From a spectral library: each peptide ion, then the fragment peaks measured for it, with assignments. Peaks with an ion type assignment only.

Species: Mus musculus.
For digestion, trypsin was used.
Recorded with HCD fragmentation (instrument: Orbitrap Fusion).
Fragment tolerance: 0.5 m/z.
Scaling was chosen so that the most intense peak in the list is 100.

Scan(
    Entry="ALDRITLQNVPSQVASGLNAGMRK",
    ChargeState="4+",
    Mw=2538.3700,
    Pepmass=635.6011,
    data={129.04: (35, "y1-H2O+"), 147.14: (11, "y1+"), 185.10: (10, "b2+"), 456.38: (10, "b8++ or b4+"), 472.81: (15, "y14+++"), 513.32: (23, "b9++"), 695.47: (19, "y20+++"), 708.45: (100, "y14++"), 846.49: (18, "y8+"), 911.42: (19, "b8+"), 933.43: (14, "y9+"), 934.61: (11, "y9+ M+1"), 1004.43: (15, "y10+"), 1005.48: (8, "y10+ M+1"), 1025.49: (27, "b9+"), 1026.49: (12, "b9+ M+1"), 1103.60: (10, "y11+"), 1104.58: (4, "y11+ M+1"), 1124.61: (6, "b10+"), 1125.63: (5, "b10+ M+1"), 1231.64: (4, "y12+")}
)
Estimated probability: 99%

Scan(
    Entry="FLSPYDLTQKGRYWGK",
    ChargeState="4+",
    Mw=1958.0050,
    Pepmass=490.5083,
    data={120.19: (28, "imm(F)"), 136.05: (21, "imm(Y)"), 159.09: (17, "imm(W)"), 187.09: (17, "y2-NH3+"), 233.12: (95, "a2+"), 261.10: (29, "b2+"), 348.18: (6, "b3+"), 412.93: (7, "y10+++"), 538.06: (100, "y13+++"), 562.37: (24, "y9++"), 567.03: (31, "y14+++"), 619.07: (36, "y10++"), 667.55: (10, "y11-H2O++"), 676.46: (57, "y11++"), 757.99: (87, "y12++"), 766.28: (15, "y6+"), 767.36: (8, "y6+ M+1"), 806.54: (23, "y13++"), 850.32: (4, "y14++"), 894.46: (7, "y7+"), 1022.47: (3, "y8+"), 1023.52: (3, "y8+ M+1"), 1123.60: (3, "y9+"), 1124.55: (2, "y9+ M+1")}
)
Estimated probability: 99%

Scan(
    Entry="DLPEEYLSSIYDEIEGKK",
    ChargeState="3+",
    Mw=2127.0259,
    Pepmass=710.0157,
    data={129.01: (12, "y1-H2O+"), 136.07: (23, "imm(Y)"), 147.14: (5, "y1+"), 201.04: (100, "a2+"), 229.17: (11, "b2+"), 315.12: (4, "y3-NH3+"), 332.23: (9, "y3+"), 461.30: (8, "y4+"), 491.29: (20, "y8++"), 574.27: (9, "y5+ or b10++"), 591.37: (7, "y10++"), 634.02: (51, "y16+++"), 691.36: (5, "y12++"), 703.38: (12, "y6+"), 719.27: (8, "a6+"), 818.38: (33, "y7+"), 819.29: (9, "y7+ M+1"), 837.62: (11, "y14++"), 892.93: (6, "y15-H2O++"), 902.05: (15, "y15++"), 950.55: (41, "y16++"), 981.40: (39, "y8+"), 982.41: (20, "y8+ M+1"), 1094.55: (7, "y9+"), 1095.56: (5, "y9+ M+1"), 1181.58: (9, "y10+"), 1182.53: (6, "y10+ M+1"), 1268.52: (28, "y11+"), 1269.62: (14, "y11+ M+1"), 1381.74: (8, "y12+"), 1382.71: (3, "y12+ M+1"), 1544.68: (3, "y13+"), 1545.86: (3, "y13+ M+1")}
)
Estimated probability: 99%